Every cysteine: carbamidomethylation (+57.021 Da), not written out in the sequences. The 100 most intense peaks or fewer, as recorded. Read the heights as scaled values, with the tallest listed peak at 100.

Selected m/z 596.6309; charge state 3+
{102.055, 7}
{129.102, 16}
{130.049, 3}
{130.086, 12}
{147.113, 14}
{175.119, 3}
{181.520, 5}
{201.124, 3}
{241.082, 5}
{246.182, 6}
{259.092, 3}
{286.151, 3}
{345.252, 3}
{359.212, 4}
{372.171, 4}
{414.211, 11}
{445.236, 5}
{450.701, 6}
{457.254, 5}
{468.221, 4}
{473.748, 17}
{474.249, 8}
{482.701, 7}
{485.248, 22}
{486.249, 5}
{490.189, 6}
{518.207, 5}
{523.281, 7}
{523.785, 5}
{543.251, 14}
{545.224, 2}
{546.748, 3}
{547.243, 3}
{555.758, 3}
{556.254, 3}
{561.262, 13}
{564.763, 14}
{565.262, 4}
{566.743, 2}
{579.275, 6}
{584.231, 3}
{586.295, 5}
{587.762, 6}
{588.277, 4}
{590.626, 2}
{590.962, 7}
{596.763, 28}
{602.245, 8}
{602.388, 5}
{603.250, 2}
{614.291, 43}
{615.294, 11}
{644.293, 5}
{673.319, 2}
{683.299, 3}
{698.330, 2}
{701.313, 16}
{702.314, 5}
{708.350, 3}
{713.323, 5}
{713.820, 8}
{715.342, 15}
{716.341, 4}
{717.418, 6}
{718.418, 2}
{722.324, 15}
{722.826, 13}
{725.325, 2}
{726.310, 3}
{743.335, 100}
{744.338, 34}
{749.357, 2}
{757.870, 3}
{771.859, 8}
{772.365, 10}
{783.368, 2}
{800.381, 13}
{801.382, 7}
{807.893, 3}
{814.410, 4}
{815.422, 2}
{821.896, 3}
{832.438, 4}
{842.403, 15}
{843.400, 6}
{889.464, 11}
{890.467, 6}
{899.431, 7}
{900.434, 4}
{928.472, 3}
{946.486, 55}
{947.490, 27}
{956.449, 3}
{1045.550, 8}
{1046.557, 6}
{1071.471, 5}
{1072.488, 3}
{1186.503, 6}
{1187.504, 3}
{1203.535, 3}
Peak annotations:
147.113	y1 +K
246.182	y2 +V
345.252	y3 +V
602.388	y5 +KE
717.418	y6 +D
359.212	y6^2
832.438	y7 +D
889.464	y8 +G
445.236	y8^2
946.486	y9 +G
473.748	y9^2
1045.550	y10 +V
523.281	y10^2
286.151	b2 +RE
414.211	b3 +Q
485.248	b4 +A
614.291	b5 +E
743.335	b6 +E
372.171	b6^2
842.403	b7 +V
899.431	b8 +G
956.449	b9 +G
1071.471	b10 +D
1186.503	b11 +D
722.324	b13^2 +KE
771.859	b14^2 +V
129.102	y1-H2O
130.086	y1-NH3
928.472	y9-H2O
468.221	b4-NH3
725.325	b6-H2O
726.310	b6-NH3
713.323	b13-H2O^2
457.254	a4
586.295	a5
715.342	a6
814.410	a7
590.626	prec-H2O^3
590.962	prec-NH3^3
241.082	internal EE-H2O
259.092	internal EE
102.055	E immonium
474.249	y9^2 13C
486.249	b4 13C
523.785	y10^2 13C
615.294	b5 13C
713.820	b13-H2O^2 13C
716.341	a6 13C
718.418	y6 13C
722.826	b13^2 13C
744.338	b6 13C
772.365	b14^2 13C
843.400	b7 13C
890.467	y8 13C
900.434	b8 13C
947.490	y9 13C
1046.557	y10 13C
1187.504	b11 13C
Best hit: REQAEEVGGDDKEVVK (99%)
Modifications: none
Molecular formula: C73H122N22O30
Precursor error: +0.6 ppm
Matched intensity: 73%
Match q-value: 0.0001
Protein: Magnesium-protoporphyrin IX methyltransferase C-terminal domain-containing protein (KIW84_071032, A0A9D4VH96)
Taxon: Pisum sativum
Precursor neutral mass: 1786.871 Da

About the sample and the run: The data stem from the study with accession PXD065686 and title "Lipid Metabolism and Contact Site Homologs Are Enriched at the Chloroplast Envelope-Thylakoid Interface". This one is from Lathyrus oleraceus. The sample: material: chloroplast membrane fraction; extract: sucrose gradient membrane fraction, in-gel tryptic digest. Proteolytic enzyme: trypsin. Which instrument? Orbitrap Eclipse.